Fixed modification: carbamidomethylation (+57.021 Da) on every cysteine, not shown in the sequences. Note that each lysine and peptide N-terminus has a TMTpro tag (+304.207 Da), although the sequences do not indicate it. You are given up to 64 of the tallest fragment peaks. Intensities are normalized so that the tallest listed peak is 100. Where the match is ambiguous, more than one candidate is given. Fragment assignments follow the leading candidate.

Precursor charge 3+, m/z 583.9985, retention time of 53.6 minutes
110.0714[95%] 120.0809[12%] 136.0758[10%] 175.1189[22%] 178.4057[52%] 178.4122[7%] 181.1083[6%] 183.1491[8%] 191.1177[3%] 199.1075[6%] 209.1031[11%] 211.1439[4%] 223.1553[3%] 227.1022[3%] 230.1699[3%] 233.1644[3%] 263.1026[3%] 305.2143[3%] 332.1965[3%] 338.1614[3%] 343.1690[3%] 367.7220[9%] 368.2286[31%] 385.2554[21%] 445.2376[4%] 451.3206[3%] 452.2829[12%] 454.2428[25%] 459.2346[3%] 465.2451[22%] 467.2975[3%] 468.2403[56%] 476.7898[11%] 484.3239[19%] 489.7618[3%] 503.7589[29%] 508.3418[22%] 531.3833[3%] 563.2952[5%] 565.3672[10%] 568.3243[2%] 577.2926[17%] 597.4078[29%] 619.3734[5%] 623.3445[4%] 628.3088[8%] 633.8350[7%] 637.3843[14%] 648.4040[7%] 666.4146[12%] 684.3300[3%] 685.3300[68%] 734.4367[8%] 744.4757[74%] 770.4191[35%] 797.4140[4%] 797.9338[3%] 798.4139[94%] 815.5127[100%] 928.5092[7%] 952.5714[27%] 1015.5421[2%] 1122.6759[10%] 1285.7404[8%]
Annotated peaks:
mz,ion
110.0714,immonium H
120.0809,immonium F
136.0758,immonium Y
175.1189,y1
181.1083,int. HA-CO
183.1491,int. PI-CO
209.1031,int. HA
211.1439,int. PI
305.2143,tag ion
332.1965,int. AFI
368.2286,y3-NH3
385.2554,y3
459.2346,b5-H2O++
465.2451,b1
467.2975,y4-NH3
468.2403,b5++
476.7898,y8++
484.3239,y4
503.7589,b6++
577.2926,b7++
597.4078,y5
628.3088,b2
633.8350,b8++
685.3300,b3
744.4757,y6
770.4191,a4
798.4139,b4
815.5127,y7
952.5714,y8
1122.6759,y10
1285.7404,y11
Candidates, best first: {"CYGLHAFIVPIR": "near certain"}
Molecular formula: C76[13C]7H129N19[15N]2O18S
Monoisotopic mass: 1748.9721 Da
Share of listed intensity explained: 77%
Protein: Peroxisomal acyl-coenzyme A oxidase 1 (ACOX1, Q15067)
Location: 199-210
Taxon: Homo sapiens
Neutral mass: 1748.974 Da

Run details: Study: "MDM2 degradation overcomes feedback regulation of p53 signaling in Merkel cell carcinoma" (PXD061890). Sample: Homo sapiens. Proteolytic enzyme: trypsin. How were the spectra acquired? On Orbitrap Fusion Lumos, using HCD.